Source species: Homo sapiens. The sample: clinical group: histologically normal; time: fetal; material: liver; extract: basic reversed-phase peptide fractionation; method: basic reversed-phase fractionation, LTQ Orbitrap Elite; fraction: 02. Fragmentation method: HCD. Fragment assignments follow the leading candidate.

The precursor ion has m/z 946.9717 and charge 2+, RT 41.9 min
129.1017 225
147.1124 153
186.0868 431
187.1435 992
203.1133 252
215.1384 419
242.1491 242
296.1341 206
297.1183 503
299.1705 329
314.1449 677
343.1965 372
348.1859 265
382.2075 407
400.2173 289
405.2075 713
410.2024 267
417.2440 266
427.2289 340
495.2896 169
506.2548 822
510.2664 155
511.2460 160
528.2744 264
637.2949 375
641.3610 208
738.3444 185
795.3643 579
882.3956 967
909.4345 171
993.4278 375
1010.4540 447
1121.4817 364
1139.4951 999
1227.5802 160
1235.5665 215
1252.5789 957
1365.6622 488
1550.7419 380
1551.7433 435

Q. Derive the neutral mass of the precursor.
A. With 1.00728 as the proton mass, (m/z − 1.00728) × 2 = 1891.929 Da.

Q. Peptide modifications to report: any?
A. No.

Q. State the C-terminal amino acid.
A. K (lysine).

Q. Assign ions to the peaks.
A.
  129.1017 y1-H2O
  147.1124 y1
  186.0868 internal-QG
  187.1435 a2
  215.1384 b2
  242.1491 internal-LQ
  299.1705 internal-LQG
  314.1449 internal-QGQ
  343.1965 b3
  348.1859 y4
  382.2075 b4-H2O
  400.2173 b4
  405.2075 y5
  427.2289 internal-LQGQ
  506.2548 y6
  510.2664 b5-H2O
  511.2460 b5-NH3
  528.2744 b5
  637.2949 y7
  641.3610 b6
  738.3444 y8
  795.3643 y9
  882.3956 y10
  993.4278 y11-NH3
  1010.4540 y11
  1121.4817 y12-H2O
  1139.4951 y12
  1252.5789 y13
  1365.6622 y14
  1550.7419 y16
  1551.7433 y16 isotope

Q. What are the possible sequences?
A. TLQGQIIEQSGTMTGGGSK [high, 99%]